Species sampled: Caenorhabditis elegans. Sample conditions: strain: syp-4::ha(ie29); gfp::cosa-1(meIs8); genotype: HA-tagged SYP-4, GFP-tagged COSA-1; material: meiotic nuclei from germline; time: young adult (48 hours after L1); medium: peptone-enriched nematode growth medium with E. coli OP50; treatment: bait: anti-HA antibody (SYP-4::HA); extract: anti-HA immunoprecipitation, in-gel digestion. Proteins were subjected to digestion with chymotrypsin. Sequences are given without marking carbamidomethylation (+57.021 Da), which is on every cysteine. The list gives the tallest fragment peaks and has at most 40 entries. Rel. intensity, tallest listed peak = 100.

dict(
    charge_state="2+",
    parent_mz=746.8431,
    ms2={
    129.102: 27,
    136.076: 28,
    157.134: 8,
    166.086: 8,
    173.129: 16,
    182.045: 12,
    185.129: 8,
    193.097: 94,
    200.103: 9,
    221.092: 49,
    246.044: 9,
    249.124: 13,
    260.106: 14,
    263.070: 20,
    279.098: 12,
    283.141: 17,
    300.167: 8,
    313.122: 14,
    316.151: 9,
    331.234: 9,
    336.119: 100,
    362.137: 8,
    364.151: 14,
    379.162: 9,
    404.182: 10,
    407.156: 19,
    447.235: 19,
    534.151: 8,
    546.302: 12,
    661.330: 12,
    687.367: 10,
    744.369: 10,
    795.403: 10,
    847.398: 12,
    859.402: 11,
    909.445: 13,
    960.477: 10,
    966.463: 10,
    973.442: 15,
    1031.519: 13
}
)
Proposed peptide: GYDALNGKFVDM(ox)F [99%]
Monoisotopic mass: 1491.6704 Da | Share of listed intensity explained: 69% | Taxon: Caenorhabditis elegans | Measured neutral mass: 1491.672 Da | Order taken from the database: G1-Y2, G7-F9, V10-D11
Fragment assignments: 136.076 -> Imm-Y, 157.134 -> internal AL-CO, 166.086 -> y1, 185.129 -> internal AL, 193.097 -> a2, 221.092 -> b2, 249.124 -> y2-CH4SO, 263.070 -> internal DM(ox), 279.098 -> internal YD, 300.167 -> internal NGK, 313.122 -> y2, 336.119 -> b3, 362.137 -> internal VDM(ox), 364.151 -> y3-CH4SO, 379.162 -> a4, 407.156 -> b4, 447.235 -> internal NGKF, 795.403 -> y7-CH4SO, 859.402 -> y7, 909.445 -> y8-CH4SO, 966.463 -> b9, 973.442 -> y8